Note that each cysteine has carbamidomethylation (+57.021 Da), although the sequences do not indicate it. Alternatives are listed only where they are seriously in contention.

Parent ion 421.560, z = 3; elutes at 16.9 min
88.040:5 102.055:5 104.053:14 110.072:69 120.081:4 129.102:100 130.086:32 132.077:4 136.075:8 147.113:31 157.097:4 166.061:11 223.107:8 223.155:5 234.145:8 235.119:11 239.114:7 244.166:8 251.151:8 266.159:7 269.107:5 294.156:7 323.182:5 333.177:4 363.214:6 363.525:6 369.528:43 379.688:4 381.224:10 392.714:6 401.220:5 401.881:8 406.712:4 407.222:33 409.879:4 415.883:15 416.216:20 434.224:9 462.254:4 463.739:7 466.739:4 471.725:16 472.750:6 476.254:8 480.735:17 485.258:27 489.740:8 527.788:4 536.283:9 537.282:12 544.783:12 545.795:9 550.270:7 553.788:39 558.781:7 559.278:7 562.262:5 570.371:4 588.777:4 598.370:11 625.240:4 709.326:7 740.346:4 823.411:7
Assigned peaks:
| m/z | ion |
|---|---|
| 102.055 | imm E |
| 110.072 | imm H |
| 129.102 | y1-H2O |
| 130.086 | y1-NH3 |
| 147.113 | y1 |
| 333.177 | y3 |
| 369.528 | y9³⁺ |
| 415.883 | precursor-NH3³⁺ |
| 416.216 | y4-H2O |
| 434.224 | y4 |
| 476.254 | y8-H2O²⁺ |
| 485.258 | y8²⁺ |
| 544.783 | y9-H2O²⁺ |
| 550.270 | b9-NH3²⁺ |
| 553.788 | y9²⁺ |
| 558.781 | b9²⁺ |
| 559.278 | b9²⁺ iso1 |
Best hit: RHERIHTGEK
Confidence: very likely, 90%
PTMs: none
Monoisotopic mass: 1261.6640 Da
Share of listed intensity explained: 55%
Measured neutral mass: 1261.658 Da
Stretches of unproven order: E3-H6, G8-E9

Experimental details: Taxonomy: Homo sapiens. The sample: strain: U2OS; treatment: untreated; time: 0 h; extract: His10-SUMO-2 conjugate purification (denaturing). Cleaved with trypsin. Dissociation method: HCD.